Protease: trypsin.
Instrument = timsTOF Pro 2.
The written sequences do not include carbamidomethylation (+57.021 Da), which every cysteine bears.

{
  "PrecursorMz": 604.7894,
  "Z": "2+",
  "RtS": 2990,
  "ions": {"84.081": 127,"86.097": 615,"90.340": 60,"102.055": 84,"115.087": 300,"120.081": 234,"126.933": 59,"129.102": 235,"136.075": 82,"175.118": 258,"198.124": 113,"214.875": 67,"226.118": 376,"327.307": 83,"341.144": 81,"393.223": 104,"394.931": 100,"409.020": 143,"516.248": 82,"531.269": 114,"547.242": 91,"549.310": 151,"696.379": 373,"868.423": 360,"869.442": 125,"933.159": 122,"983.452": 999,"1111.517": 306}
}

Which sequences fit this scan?
PQDGDFGVAFR, firm, 99%

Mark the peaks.
120.081 F immonium; 175.118 y_1; 198.124 a_2; 226.118 b_2; 341.144 b_3; 393.223 y_3; 549.310 y_5; 696.379 y_6; 868.423 y_8; 983.452 y_9; 1111.517 y_10